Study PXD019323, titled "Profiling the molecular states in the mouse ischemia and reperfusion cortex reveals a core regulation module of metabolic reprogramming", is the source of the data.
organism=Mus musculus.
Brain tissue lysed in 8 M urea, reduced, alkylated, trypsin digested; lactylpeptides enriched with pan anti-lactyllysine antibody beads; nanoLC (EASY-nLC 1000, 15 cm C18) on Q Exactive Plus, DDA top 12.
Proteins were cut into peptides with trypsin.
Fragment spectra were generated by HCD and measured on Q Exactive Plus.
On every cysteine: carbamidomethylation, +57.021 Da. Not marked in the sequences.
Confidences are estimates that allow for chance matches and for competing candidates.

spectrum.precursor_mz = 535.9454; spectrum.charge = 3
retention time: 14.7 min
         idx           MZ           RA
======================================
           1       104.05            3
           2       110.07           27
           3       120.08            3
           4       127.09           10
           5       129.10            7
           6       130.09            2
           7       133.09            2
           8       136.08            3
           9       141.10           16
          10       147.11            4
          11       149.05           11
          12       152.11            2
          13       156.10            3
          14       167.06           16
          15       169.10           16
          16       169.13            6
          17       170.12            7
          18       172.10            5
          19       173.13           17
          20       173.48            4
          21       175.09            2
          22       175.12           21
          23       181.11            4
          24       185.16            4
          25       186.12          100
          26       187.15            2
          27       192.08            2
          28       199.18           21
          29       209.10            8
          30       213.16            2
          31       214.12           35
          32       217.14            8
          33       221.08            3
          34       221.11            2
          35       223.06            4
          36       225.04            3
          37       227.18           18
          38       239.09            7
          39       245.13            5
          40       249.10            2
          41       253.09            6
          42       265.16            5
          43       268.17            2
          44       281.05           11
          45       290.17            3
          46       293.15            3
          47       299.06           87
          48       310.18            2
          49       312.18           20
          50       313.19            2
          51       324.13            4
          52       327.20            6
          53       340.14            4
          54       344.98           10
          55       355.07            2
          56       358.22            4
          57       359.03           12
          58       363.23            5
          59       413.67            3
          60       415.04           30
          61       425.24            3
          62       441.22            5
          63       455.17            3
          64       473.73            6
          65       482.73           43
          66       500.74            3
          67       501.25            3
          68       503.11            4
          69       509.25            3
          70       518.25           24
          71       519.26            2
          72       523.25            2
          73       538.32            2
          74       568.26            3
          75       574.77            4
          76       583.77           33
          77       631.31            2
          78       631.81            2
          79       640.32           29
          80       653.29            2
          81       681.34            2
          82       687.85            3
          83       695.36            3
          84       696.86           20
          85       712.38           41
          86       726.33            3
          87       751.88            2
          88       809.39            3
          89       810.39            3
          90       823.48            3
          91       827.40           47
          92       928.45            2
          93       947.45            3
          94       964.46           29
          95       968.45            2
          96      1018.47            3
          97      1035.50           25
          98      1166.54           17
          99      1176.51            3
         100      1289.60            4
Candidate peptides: {"NVILMAHDGK(hib)EHR": "high"}
Chemical formula: C68H112N22O21S; Precursor mass error: +3.1 ppm; Share of listed intensity explained: 62%; Bonds covered: 10 of 12; Taxon: Mus musculus; Measured neutral mass: 1604.814 Da; Residues the ladder does not order: N1-V2, G9-K10
Explained peaks:
175.12 y1
312.18 y2
441.22 y3
712.38 y5
827.40 y6
964.46 y7
482.73 y7++
1035.50 y8
518.25 y8++
1166.54 y9
583.77 y9++
640.32 y10++
696.86 y11++
214.12 b2
327.20 b3
809.39 y6-H2O
473.73 y7-H2O++
1018.47 y8-NH3
509.25 y8-H2O++
574.77 y9-H2O++
631.31 y10-H2O++
687.85 y11-H2O++
310.18 b3-NH3
186.12 a2
181.11 internal-AH-CO
185.16 internal-VI-CO
199.18 internal-IL-CO
209.10 internal-AH
213.16 internal-VI
217.14 internal-LM-CO
227.18 internal-IL
245.13 internal-LM
253.09 internal-HD
324.13 internal-AHD
340.14 internal-MAH
358.22 internal-ILM
455.17 internal-MAHD
104.05 immonium M
110.07 immonium H
631.81 y10-H2O++ isotope